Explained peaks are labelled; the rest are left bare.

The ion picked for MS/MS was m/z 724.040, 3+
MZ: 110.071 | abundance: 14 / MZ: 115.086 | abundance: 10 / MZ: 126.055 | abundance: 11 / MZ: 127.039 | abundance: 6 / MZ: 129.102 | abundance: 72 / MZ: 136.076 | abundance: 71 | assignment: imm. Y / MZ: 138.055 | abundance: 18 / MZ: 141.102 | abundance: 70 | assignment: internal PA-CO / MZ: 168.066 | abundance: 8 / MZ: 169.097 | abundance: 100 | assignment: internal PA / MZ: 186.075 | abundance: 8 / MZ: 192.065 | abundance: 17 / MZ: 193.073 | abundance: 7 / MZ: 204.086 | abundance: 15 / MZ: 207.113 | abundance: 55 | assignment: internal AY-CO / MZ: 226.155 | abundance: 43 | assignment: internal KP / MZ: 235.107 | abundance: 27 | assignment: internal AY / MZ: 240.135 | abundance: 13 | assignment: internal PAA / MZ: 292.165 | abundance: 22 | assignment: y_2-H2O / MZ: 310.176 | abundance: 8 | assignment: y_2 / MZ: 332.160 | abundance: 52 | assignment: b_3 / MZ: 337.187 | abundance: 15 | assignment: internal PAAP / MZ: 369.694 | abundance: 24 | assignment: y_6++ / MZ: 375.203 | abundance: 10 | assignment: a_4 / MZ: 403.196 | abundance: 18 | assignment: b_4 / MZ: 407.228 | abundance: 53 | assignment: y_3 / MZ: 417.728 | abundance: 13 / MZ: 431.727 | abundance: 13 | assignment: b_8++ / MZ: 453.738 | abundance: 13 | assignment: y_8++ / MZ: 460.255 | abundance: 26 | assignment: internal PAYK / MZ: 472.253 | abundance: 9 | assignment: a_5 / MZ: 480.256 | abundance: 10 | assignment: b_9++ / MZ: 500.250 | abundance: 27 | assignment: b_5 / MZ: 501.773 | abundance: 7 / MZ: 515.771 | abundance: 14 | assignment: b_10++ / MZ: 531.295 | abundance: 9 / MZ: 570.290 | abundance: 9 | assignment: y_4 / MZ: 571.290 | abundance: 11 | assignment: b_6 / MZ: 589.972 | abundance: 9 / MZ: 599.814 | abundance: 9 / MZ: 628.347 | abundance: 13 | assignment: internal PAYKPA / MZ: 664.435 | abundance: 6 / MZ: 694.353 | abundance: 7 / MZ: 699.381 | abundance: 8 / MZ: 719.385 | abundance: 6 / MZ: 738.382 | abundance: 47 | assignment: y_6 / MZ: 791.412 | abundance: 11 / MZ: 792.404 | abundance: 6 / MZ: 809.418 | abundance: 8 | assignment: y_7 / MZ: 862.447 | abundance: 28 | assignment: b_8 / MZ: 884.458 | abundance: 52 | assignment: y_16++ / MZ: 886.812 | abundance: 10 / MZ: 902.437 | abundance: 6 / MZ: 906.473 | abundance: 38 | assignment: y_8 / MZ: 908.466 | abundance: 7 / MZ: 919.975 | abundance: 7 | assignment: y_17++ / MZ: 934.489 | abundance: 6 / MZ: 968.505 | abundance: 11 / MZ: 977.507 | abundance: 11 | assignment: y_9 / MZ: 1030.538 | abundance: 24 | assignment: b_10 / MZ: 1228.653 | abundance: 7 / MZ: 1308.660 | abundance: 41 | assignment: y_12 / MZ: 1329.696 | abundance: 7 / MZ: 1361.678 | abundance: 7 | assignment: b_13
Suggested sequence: YPAAPAYKPAYAPAPAYPKY
Chance of being right: 98%
Formula: C108H148N22O26
Theoretical neutral mass: 2169.0935 Da
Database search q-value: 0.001
Source protein: LOW QUALITY PROTEIN: cuticle protein 19.8-like (LOC103504905, A0A3Q0IIW2)
Protein's organism: Diaphorina citri
Residues whose order the peaks leave open: Y1-A3, Y7-K8, P15-A16, K19-Y20

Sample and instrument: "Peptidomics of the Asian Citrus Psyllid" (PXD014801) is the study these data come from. organism=Diaphorina citri. Enzyme field: none; sample not digested. Data were collected on Orbitrap Fusion Lumos.